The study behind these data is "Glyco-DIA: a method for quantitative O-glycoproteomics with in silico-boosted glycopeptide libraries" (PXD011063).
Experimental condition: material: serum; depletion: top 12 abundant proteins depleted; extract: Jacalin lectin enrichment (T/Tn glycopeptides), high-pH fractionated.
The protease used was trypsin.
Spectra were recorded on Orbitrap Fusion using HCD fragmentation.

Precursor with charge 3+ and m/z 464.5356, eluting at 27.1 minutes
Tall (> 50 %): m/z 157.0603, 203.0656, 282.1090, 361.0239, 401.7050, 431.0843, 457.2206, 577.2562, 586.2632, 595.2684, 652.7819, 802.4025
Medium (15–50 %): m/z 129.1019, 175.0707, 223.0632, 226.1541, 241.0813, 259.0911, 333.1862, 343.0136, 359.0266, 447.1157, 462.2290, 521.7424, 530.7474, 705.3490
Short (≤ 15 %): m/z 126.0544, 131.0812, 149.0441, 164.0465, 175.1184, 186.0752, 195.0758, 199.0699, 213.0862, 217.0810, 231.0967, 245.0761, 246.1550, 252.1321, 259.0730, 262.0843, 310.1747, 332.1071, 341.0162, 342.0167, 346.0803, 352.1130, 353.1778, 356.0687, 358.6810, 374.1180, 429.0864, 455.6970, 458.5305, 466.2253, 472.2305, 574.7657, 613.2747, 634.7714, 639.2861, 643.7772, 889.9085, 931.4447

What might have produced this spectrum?
1. SDEEEPKDESAR (99%)

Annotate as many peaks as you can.
175.0707: a2, 175.1184: y1, 199.0699: int. ES-H2O, 203.0656: b2, 217.0810: int. ES, 226.1541: int. PK, 231.0967: int. EE-CO, 241.0813: int. EE-H2O, 245.0761: int. DE, 246.1550: y2, 259.0911: int. EE, 332.1071: b3, 333.1862: y3, 353.1778: y6++, 374.1180: int. DEE, 401.7050: y7++, 457.2206: y8-H2O++, 458.5305: precursor-H2O+++, 462.2290: y4, 466.2253: y8++, 521.7424: y9-H2O++, 530.7474: y9++, 577.2562: y5, 586.2632: y10-H2O++, 595.2684: y10++, 643.7772: y11-H2O++, 652.7819: y11++, 705.3490: y6, 802.4025: y7, 931.4447: y8

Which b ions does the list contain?
b2 and b3.

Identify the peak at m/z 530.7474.
The signal at m/z 530.7474 corresponds to y9++, namely the last 9 residues (EEPKDESAR), charge 2+.